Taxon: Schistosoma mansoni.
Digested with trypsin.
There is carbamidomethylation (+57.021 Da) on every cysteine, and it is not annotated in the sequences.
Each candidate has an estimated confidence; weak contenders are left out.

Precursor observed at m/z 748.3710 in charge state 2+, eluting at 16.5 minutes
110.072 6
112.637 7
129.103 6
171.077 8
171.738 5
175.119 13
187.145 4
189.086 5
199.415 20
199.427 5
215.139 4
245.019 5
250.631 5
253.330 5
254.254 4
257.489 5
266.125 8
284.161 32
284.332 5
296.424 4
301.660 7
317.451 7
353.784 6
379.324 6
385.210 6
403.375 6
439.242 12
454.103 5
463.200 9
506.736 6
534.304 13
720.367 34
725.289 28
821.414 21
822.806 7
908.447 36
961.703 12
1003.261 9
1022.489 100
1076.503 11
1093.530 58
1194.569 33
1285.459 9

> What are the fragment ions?
171.077 = b2-H2O+ | 175.119 = y1+ | 187.145 = internal-TL-CO | 189.086 = b2+ | 215.139 = internal-TL | 284.161 = b3-H2O+ | 385.210 = b4-H2O+ | 534.304 = y5+ | 720.367 = y7+ | 821.414 = y8+ | 908.447 = y9+ | 1022.489 = y10+ | 1076.503 = y11-NH3+ | 1093.530 = y11+ | 1194.569 = y12+

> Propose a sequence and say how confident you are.
STLTANSTGEGSSKR
ID confidence: near certain
Lower-ranked matches: none found

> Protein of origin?
non-specific serine/threonine protein kinase (A0A3Q0KEX1), residues 544 to 558 (other genes whose proteins hold it: 2).

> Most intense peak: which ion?
The annotation at m/z 1022.489 is y10+, which stands for the last 10 residues (NSTGEGSSKR), charge 1+.

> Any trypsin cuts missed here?
1, after K14.